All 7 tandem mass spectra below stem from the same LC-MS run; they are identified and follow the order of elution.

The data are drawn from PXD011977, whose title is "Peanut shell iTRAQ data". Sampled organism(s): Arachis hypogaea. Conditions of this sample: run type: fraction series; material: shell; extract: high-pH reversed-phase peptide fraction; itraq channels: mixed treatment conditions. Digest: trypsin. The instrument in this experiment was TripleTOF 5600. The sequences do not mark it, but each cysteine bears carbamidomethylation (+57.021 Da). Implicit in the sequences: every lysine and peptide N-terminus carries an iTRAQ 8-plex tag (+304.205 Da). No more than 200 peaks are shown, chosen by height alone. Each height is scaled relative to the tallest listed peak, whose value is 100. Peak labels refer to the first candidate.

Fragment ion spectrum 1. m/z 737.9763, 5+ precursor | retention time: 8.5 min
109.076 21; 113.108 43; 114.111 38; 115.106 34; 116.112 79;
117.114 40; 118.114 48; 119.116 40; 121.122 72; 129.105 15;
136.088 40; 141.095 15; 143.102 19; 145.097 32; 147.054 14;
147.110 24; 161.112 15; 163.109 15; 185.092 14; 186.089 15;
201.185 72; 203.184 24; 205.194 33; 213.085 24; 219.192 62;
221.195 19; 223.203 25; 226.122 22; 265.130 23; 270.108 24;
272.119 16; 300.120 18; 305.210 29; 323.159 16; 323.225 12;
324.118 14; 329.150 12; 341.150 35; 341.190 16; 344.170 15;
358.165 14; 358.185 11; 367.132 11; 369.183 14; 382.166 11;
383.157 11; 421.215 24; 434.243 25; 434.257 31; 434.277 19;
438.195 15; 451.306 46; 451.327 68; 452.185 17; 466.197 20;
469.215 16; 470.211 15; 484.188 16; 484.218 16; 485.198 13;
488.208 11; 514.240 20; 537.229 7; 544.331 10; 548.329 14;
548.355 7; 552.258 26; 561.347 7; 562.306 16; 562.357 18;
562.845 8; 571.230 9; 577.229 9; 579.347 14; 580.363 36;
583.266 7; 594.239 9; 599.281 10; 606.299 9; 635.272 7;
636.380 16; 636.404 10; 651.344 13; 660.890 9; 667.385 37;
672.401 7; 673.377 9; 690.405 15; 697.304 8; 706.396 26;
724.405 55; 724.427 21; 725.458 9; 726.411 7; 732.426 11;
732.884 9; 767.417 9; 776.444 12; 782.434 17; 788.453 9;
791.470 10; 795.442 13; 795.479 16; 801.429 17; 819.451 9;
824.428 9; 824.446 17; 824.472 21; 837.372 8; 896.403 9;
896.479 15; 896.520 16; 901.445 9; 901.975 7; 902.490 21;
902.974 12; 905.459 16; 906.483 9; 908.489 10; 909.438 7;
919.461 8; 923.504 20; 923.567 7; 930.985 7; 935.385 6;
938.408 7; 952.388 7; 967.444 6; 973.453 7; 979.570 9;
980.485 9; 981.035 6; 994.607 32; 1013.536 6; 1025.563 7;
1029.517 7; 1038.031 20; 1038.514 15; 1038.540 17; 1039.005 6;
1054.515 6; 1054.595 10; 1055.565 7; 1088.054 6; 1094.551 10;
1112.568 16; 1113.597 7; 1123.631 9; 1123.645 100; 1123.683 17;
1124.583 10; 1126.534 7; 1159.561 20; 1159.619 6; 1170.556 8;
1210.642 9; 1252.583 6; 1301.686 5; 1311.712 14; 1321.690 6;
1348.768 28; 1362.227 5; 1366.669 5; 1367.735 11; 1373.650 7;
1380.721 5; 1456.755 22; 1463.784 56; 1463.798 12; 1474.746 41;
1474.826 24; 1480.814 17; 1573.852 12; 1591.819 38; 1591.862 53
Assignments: 451.327 = y1+ +K; 580.363 = y2+ +E; 667.385 = y3+ +S; 724.405 = y4+ +G; 795.442 = y5+ +A; 896.479 = y6+ +T; 1112.568 = y8+ +SE; 434.257 = b1+ +E; 562.306 = b2+ +Q; 994.607 = b3+ +K; 1123.645 = b4+ +E; 1348.768 = b6+ +PQ; 1463.798 = b7+ +D; 1591.862 = b8+ +Q; 930.985 = b11++ +PDG; 1038.031 = b13++ +VD; 562.357 = y2-H2O+; 706.396 = y4-H2O+; 1094.551 = y8-H2O+; 1573.852 = b8-H2O+; 1029.517 = b13-NH3++; 270.108 = int. PDG; 672.401 = int. QKE-H2O; 690.405 = int. QKE; 305.210 = cleaved tag; 113.108 = tag reporter; 114.111 = tag reporter; 115.106 = tag reporter; 116.112 = tag reporter; 117.114 = tag reporter; 118.114 = tag reporter; 119.116 = tag reporter; 121.122 = tag reporter; 1038.540 = b13++ isotope
Candidate: EQKEPQDQPDGVDVNNATSETAGSEK
ID confidence: very strong
Lower-ranked matches: -
Modified residues: only the fixed ones
Species: Arachis hypogaea
Measured neutral mass: 3684.845 Da
Stretches of unproven order: P5-Q6, P9-G11, V12-D13, V14-T18, S19-E20

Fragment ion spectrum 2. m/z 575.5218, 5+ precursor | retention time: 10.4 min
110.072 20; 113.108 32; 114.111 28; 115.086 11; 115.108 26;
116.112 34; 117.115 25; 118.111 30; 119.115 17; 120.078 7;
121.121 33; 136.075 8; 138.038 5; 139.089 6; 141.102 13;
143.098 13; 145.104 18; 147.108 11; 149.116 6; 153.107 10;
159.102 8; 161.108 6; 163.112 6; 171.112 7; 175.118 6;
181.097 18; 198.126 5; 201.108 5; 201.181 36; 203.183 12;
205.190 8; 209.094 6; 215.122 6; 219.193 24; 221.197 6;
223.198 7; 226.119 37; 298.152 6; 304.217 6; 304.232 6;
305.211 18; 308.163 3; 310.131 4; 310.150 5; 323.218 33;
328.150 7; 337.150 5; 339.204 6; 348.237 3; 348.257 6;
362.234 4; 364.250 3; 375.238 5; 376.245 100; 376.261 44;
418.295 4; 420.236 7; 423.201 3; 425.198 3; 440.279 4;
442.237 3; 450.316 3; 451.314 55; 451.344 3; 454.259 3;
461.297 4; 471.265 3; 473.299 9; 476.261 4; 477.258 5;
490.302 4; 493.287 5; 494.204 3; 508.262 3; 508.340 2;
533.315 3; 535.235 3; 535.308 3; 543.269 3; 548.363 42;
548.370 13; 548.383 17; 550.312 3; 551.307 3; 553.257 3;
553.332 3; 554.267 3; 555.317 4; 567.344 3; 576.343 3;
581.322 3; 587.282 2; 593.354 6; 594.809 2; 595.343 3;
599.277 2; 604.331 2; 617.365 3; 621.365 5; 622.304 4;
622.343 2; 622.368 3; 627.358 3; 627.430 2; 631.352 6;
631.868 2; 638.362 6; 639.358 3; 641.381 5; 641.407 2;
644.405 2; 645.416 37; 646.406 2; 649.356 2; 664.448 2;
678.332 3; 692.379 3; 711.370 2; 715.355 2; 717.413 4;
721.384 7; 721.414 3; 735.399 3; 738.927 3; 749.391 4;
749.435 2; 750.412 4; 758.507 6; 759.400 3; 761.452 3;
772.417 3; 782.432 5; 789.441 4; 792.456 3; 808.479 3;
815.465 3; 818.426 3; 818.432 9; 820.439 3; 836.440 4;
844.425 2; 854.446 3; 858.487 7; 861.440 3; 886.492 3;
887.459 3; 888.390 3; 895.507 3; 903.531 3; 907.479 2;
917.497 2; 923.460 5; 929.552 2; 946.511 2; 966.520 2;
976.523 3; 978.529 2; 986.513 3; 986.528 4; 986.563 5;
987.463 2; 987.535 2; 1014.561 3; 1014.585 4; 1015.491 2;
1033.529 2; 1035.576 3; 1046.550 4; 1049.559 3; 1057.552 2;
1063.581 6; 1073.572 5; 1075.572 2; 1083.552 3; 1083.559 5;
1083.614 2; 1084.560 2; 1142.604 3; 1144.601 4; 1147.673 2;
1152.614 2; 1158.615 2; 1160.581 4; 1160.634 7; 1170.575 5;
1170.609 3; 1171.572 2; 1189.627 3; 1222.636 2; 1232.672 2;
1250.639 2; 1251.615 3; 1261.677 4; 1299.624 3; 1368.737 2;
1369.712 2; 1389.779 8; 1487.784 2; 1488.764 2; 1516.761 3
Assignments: 451.314 = y1+ +K; 548.370 = y2+ +P; 645.416 = y3+ +P; 323.218 = y3++; 758.507 = y4+ +L; 1152.614 = y20++; 376.245 = b1+ +A; 473.299 = b2+ +P; 641.381 = b4+ +PA; 567.344 = b9++; 631.352 = b11++ +GA; 1389.779 = b12+ +Q; 782.432 = b14++ +SS; 946.511 = y16-NH3++; 1049.559 = b19-H2O++; 348.257 = a1+; 328.150 = int. PTE; 425.198 = int. PTEP; 493.287 = int. PAPAR; 553.257 = int. PTEPQ; 305.211 = cleaved tag; 113.108 = tag reporter; 114.111 = tag reporter; 115.108 = tag reporter; 116.112 = tag reporter; 117.115 = tag reporter; 118.111 = tag reporter; 119.115 = tag reporter; 121.121 = tag reporter
Candidate: APPAPARPAGAQSSPTEPQLPPK
ID confidence: strong
Lower-ranked matches: -
Modified residues: only the fixed ones
Measured neutral mass: 2872.573 Da
Stretches of unproven order: P5-A9, G10-A11, P15-Q19

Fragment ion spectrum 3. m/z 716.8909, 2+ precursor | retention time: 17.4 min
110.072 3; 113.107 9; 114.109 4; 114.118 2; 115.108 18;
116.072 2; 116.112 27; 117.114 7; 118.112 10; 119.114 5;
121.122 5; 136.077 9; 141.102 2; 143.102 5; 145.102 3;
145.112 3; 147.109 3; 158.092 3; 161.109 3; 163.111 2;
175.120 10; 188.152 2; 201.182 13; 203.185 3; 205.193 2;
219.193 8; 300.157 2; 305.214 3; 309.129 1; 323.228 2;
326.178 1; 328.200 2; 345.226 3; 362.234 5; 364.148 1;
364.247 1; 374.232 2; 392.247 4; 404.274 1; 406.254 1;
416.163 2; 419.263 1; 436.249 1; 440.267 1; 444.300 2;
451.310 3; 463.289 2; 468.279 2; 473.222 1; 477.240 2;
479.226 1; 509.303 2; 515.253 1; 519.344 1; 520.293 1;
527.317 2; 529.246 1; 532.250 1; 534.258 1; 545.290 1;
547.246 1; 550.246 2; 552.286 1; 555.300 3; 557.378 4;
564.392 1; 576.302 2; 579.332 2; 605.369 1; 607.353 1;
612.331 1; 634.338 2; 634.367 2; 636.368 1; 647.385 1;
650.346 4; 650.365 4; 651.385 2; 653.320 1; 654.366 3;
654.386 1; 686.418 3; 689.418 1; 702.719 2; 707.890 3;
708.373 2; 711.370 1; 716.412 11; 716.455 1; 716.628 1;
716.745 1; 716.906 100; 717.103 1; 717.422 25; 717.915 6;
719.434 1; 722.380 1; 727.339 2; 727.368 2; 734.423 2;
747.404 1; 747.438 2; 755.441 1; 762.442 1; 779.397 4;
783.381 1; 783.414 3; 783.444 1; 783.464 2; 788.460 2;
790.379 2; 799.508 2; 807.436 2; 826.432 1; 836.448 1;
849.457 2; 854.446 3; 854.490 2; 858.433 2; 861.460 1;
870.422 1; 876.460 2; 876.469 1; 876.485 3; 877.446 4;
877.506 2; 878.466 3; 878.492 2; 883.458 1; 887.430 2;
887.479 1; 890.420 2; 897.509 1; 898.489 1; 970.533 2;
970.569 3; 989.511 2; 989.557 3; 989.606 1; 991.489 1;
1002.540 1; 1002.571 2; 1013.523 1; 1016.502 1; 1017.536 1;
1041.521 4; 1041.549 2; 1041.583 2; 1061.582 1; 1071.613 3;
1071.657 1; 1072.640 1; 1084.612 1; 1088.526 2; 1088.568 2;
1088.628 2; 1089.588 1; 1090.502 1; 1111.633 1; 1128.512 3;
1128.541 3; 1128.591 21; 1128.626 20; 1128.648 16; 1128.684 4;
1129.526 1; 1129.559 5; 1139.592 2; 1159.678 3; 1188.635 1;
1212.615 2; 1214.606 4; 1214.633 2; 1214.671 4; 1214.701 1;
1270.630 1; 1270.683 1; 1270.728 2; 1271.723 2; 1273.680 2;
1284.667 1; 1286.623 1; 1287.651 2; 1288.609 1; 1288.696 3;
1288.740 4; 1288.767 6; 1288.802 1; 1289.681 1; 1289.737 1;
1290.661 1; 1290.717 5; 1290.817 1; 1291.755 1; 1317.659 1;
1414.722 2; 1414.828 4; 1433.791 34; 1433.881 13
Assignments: 175.120 = y1+ +R; 345.226 = y3+ +IG; 579.332 = y5+ +YA; 650.365 = y6+ +A; 779.397 = y7+ +E; 878.466 = y8+ +V; 1041.549 = y9+ +Y; 392.247 = b1+ +S; 555.300 = b2+ +Y; 654.366 = b3+ +V; 783.414 = b4+ +E; 854.446 = b5+ +A; 1088.568 = b7+ +YA; 158.092 = y1-NH3+; 328.200 = y3-NH3+; 636.368 = b3-H2O+; 836.448 = b5-H2O+; 364.247 = a1+; 527.317 = a2+; 707.890 = precursor-H2O++; 708.373 = precursor-NH3++; 136.077 = imm Y; 113.107 = tag reporter; 114.109 = tag reporter; 114.118 = tag reporter; 115.108 = tag reporter; 116.112 = tag reporter; 117.114 = tag reporter; 118.112 = tag reporter; 119.114 = tag reporter; 121.122 = tag reporter
Candidate: SYVEAYAIGR
ID confidence: very strong
Lower-ranked matches: -
Modified residues: only the fixed ones
Measured neutral mass: 1431.767 Da
Stretches of unproven order: Y6-A7, I8-G9
Probable second peptide in the scan: GTGNLELVAVR (2+), giving 686.418 = y6+; 876.469 = b6+; 970.569 = y9+; 989.557 = b7+; 1071.613 = y10+

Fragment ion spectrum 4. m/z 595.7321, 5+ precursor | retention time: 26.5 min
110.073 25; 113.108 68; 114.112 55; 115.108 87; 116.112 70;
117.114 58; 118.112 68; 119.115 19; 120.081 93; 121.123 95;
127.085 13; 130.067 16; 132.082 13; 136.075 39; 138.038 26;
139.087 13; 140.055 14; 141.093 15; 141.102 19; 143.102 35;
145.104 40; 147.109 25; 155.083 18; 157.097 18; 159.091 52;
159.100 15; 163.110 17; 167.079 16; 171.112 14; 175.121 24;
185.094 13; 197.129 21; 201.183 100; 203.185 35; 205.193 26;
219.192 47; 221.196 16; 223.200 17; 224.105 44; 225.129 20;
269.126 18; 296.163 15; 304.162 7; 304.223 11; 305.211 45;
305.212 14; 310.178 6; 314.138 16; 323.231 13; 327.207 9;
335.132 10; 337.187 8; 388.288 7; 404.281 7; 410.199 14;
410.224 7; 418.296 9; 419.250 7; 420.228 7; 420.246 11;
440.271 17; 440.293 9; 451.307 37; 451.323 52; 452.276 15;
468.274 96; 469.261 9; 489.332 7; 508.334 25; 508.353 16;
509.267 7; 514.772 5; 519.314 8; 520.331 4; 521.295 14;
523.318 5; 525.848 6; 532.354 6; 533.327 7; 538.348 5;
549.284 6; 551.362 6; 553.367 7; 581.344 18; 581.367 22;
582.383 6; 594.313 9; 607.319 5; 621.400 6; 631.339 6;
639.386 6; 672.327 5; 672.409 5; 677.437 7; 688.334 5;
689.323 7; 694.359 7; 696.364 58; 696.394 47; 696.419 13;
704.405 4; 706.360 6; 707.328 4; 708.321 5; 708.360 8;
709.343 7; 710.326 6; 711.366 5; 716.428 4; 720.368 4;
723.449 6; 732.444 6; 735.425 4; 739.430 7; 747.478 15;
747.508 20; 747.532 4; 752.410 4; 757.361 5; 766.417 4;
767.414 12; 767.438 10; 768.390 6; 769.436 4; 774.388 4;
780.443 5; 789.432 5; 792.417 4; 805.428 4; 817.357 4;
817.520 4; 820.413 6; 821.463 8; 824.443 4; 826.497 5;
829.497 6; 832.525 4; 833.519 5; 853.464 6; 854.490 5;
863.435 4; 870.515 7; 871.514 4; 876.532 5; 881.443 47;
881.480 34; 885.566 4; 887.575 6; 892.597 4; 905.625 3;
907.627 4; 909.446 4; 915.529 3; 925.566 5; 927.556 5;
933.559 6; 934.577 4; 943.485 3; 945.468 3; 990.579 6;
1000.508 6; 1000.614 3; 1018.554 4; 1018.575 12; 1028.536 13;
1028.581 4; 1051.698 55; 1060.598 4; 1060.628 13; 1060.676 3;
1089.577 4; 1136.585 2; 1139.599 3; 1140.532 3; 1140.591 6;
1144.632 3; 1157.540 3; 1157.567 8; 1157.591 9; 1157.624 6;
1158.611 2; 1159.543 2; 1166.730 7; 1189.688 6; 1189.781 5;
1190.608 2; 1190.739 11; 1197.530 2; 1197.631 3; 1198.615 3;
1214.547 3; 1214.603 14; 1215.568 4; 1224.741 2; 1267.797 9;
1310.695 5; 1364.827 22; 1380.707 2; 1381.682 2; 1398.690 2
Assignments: 451.323 = y1+ +K; 1051.698 = y4+ +PAK; 1166.730 = y5+ +D; 1267.797 = y6+ +T; 1364.827 = y7+ +P; 732.444 = y8++ +V; 832.525 = y10++ +SL; 468.274 = b1+ +Y; 581.367 = b2+ +I; 696.394 = b3+ +D; 767.414 = b4+ +A; 881.480 = b5+ +N; 1028.536 = b6+ +F; 1157.567 = b7+ +E; 1214.603 = b8+ +G; 1398.690 = b10+ +PS; 723.449 = y8-H2O++; 1140.532 = b7-NH3+; 1381.682 = b10-NH3+; 553.367 = a2+; 739.430 = a4+; 716.428 = int. DPAK; 136.075 = imm Y; 305.212 = cleaved tag; 113.108 = tag reporter; 114.112 = tag reporter; 115.108 = tag reporter; 116.112 = tag reporter; 117.114 = tag reporter; 118.112 = tag reporter; 119.115 = tag reporter
Candidate: YIDANFEGPSLVPTDPAKK
ID confidence: very strong
Lower-ranked matches: -
Modified residues: only the fixed ones
Measured neutral mass: 2973.624 Da
Stretches of unproven order: P16-K18

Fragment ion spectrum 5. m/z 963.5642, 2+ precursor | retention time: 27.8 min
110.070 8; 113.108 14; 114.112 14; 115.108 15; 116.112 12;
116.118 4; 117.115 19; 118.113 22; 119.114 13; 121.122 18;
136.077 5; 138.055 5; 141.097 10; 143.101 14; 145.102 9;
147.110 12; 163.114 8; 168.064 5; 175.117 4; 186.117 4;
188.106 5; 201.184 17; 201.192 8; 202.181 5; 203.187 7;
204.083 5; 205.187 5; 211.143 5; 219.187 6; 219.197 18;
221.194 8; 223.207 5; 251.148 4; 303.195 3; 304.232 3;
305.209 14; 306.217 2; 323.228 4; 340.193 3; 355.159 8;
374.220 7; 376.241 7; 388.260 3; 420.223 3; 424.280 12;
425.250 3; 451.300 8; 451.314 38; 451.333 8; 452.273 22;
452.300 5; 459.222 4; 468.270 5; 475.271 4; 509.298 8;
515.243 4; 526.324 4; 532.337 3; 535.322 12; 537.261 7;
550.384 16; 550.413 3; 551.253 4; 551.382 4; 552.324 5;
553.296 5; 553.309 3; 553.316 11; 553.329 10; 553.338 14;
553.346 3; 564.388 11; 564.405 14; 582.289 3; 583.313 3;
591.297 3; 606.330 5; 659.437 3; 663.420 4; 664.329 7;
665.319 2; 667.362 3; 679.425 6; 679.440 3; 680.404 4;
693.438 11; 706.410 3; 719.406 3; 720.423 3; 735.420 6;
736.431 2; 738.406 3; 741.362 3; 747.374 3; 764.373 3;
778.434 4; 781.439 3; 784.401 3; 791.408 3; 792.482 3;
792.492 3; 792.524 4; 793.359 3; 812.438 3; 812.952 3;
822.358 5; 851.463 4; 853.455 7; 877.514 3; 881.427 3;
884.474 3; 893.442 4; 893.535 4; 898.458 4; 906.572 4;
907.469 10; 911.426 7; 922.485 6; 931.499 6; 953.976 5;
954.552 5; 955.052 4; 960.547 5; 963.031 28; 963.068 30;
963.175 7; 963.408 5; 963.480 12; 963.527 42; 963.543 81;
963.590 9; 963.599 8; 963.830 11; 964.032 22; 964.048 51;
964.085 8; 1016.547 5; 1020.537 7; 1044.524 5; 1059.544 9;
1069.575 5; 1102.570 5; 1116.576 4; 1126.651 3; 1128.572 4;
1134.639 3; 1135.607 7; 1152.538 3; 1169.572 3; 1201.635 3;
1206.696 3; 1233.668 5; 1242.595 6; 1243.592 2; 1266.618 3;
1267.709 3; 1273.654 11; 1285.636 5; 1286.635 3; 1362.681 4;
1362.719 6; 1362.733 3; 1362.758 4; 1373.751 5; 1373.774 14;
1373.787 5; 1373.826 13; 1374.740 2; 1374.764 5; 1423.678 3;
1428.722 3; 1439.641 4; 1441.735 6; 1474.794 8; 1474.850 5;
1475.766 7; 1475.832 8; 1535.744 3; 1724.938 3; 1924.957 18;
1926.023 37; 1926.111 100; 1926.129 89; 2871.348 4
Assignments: 451.314 = y1+ +K; 564.405 = y2+ +I; 693.438 = y3+ +E; 792.524 = y4+ +V; 906.572 = y5+ +N; 1373.787 = y9+; 1474.850 = y10+ +T; 452.273 = b1+ +F; 553.329 = b2+ +T; 778.434 = b4+ +PQ; 907.469 = b5+ +E; 1233.668 = b8+ +LNV; 1362.719 = b9+ +E; 1475.832 = b10+ +I; 535.322 = b2-H2O+; 1116.576 = b7-H2O+; 424.280 = a1+; 954.552 = precursor-H2O++; 1926.111 = precursor+; 305.209 = cleaved tag; 113.108 = tag reporter; 114.112 = tag reporter; 115.108 = tag reporter; 116.112 = tag reporter; 116.118 = tag reporter; 117.115 = tag reporter; 118.113 = tag reporter; 119.114 = tag reporter; 121.122 = tag reporter; 955.052 = precursor-H2O++ isotope
Candidate: FTPQELNVEIK
ID confidence: very strong
Lower-ranked matches: -
Modified residues: only the fixed ones
Measured neutral mass: 1925.114 Da
Stretches of unproven order: P3-Q4

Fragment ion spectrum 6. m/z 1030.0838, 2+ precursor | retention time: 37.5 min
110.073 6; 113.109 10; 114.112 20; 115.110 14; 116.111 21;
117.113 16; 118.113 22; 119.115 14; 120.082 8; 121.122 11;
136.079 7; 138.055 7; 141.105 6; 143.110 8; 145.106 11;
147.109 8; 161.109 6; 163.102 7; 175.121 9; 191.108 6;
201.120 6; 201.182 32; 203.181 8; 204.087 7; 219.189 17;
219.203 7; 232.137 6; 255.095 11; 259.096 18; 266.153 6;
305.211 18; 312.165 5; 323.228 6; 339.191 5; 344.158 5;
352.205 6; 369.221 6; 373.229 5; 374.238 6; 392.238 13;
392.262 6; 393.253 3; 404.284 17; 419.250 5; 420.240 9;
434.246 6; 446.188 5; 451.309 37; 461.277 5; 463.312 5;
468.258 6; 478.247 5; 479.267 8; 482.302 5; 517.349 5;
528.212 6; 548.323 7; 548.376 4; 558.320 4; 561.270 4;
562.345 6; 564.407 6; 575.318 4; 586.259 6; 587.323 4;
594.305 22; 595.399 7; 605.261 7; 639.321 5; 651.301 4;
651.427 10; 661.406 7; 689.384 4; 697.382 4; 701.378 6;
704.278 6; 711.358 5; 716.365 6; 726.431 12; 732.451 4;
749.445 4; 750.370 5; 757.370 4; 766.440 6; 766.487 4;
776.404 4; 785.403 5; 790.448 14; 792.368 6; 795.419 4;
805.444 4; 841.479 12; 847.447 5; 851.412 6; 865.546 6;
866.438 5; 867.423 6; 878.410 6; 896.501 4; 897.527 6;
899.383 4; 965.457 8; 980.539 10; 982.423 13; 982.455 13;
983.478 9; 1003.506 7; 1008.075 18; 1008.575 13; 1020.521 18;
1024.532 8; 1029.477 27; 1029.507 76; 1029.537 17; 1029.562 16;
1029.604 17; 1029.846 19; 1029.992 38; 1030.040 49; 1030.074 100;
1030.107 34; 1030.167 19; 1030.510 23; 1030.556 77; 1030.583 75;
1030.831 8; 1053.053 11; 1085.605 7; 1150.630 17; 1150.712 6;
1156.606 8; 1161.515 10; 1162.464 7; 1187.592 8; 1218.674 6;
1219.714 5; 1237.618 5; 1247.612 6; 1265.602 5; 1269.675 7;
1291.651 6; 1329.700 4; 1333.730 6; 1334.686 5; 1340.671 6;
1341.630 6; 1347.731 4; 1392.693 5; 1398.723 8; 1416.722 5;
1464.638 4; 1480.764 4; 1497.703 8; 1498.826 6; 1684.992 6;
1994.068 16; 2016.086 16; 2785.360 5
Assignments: 451.309 = y1+ +K; 726.431 = y3+ +FQ; 841.479 = y4+ +D; 1156.606 = y7+ +SLD; 1269.675 = y8+ +L; 1398.723 = y9+ +E; 392.238 = b1+ +S; 548.323 = b3+ +VG; 661.406 = b4+ +I; 790.448 = b5+ +E; 1218.674 = b9+; 1333.730 = b10+ +D; 1480.764 = b11+ +F; 562.345 = y2-NH3+; 776.404 = y11-NH3++; 463.312 = a2+; 113.109 = tag reporter; 114.112 = tag reporter; 115.110 = tag reporter; 116.111 = tag reporter; 117.113 = tag reporter; 118.113 = tag reporter; 119.115 = tag reporter; 121.122 = tag reporter
Candidate: SVGIELSLDDFQK
ID confidence: strong
Lower-ranked matches: -
Modified residues: only the fixed ones
Measured neutral mass: 2058.153 Da
Stretches of unproven order: V2-G3, S7-D9

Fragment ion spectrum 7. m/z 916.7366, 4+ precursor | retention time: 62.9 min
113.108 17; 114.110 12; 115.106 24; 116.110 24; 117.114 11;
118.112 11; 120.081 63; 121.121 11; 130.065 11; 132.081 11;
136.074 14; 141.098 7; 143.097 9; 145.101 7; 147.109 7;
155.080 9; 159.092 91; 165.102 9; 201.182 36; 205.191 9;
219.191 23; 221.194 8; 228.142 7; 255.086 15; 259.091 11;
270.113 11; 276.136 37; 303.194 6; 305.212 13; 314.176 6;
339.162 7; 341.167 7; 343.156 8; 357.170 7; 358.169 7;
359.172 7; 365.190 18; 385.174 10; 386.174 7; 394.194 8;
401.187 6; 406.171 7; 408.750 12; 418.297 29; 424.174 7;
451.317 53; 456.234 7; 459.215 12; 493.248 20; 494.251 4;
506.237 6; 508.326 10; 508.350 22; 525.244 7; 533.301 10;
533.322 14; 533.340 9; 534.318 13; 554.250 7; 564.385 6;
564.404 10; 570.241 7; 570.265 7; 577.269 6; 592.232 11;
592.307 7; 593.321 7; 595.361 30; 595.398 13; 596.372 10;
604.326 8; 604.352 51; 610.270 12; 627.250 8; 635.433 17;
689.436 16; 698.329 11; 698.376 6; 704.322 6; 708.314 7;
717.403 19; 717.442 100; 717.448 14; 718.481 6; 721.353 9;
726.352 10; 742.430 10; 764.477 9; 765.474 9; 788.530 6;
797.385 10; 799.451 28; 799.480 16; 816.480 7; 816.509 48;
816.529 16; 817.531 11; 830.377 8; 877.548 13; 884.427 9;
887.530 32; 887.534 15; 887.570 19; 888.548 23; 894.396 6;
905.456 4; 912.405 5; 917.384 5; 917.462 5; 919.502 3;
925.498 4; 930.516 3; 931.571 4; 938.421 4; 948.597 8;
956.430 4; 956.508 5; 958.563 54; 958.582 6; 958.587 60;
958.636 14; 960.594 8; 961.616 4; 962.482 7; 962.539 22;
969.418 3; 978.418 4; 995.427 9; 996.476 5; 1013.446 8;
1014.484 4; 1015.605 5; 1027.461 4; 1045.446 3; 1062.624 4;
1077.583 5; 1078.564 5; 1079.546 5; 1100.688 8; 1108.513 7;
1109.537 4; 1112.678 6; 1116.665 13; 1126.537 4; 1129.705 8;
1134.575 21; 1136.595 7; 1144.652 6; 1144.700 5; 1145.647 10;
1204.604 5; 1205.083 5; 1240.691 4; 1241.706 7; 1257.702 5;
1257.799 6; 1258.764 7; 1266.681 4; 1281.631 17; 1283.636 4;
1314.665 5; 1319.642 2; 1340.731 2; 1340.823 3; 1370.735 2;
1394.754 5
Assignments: 451.317 = y1+ +K; 508.350 = y2+ +G; 595.361 = y3+ +S; 742.430 = y4+ +F; 799.451 = y5+ +G; 962.539 = y6+ +Y; 1134.575 = y8+ +GD; 1281.631 = y9+ +F; 418.297 = b1+ +I; 533.322 = b2+ +D; 604.352 = b3+ +A; 717.442 = b4+ +L; 816.509 = b5+ +V; 887.534 = b6+ +A; 958.587 = b7+ +A; 1144.652 = b8+ +W; 797.385 = y12-NH3++; 1116.665 = a8+; 136.074 = imm Y; 159.092 = imm W; 305.212 = cleaved tag; 113.108 = tag reporter; 114.110 = tag reporter; 115.106 = tag reporter; 116.110 = tag reporter; 117.114 = tag reporter; 118.112 = tag reporter; 121.121 = tag reporter
Candidate: IDALVAAWLPGTEGQGVADTLFGDYGFSGK
ID confidence: very strong
Lower-ranked matches: -
Modified residues: only the fixed ones
Measured neutral mass: 3662.917 Da
Stretches of unproven order: L9-L21, G23-D24